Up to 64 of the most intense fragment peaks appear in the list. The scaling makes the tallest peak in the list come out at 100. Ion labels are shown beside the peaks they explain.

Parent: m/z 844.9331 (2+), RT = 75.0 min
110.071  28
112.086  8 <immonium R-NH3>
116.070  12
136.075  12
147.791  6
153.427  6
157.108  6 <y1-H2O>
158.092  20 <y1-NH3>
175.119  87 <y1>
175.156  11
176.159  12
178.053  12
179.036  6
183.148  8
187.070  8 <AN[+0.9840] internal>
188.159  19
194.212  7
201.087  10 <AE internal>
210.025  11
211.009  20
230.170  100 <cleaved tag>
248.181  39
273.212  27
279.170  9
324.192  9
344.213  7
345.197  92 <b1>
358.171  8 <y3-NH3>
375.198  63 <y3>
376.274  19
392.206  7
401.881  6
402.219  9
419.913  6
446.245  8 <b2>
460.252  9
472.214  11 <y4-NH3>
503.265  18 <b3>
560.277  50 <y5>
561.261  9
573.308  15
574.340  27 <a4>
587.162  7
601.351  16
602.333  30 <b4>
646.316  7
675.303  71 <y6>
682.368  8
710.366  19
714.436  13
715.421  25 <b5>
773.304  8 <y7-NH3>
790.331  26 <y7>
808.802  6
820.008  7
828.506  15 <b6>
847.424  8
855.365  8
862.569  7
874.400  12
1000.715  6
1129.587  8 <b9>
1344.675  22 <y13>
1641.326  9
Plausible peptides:
* [+229.1629]-N[+0.9840]TGVILAN[+0.9840]DANAER (0.99)
Bonds covered: 11 of 13; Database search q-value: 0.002; Protein: 28S rRNA (cytosine(4447)-C(5))-methyltransferase (NOP2, P46087); Position in protein: 408-421; Residues the ladder does not order: A10-N11, A12-E13

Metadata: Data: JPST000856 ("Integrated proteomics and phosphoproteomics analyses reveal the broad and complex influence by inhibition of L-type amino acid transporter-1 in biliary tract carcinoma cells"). The sample material stems from Homo sapiens. Conditions of this sample: strain: KKU-213; material: biliary tract cancer cells; extract: whole proteome. Digested with trypsin. The instrument was Q Exactive.